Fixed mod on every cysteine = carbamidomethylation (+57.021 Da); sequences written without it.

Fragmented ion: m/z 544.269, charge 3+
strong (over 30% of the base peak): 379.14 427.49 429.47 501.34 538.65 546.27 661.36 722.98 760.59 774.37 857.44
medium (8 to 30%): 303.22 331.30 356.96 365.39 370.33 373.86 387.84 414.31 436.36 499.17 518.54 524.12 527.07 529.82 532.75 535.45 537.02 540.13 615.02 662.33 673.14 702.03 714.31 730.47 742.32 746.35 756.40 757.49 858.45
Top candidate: WSRENTPVDNEKR
Confidence: confident, 99%
Next best: none in contention
Mods: none
Molecular formula: C68H107N23O24
Theoretical neutral mass: 1629.7859 Da
Intensity explained: 53%
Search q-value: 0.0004
Taxon: Caenorhabditis elegans
Observed mass: 1629.785 Da
Ions assigned:
- y2, 303.22
- y4, 546.27
- y5, 661.36
- y5++, 331.30
- y7, 857.44
- y7++, 429.47
- y9++, 537.02
- y12++, 722.98
- b6, 774.37
- b6++, 387.84
- b7++, 436.36
- p-H2O+++, 538.65
- y5 isotope, 662.33
- y7 isotope, 858.45

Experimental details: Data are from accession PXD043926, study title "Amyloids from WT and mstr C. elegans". Taxon: Caenorhabditis elegans. The study profiles the amyloid proteome of Caenorhabditis elegans, comparing wild-type (N2) worms with an mstr strain. Amyloids were enriched from young adult worms and analysed by bottom-up proteomics. Conditions of this sample: strain: N2; genotype: wild type; material: whole worms; time: young adult; extract: amyloid enrichment (water-recovered, NaCl-precipitated insoluble fraction). Proteins were cut into peptides with trypsin. Fragmentation was carried out by HCD, with Orbitrap Fusion Lumos as the instrument. Fragment masses are of low resolution, good to about 0.5 m/z.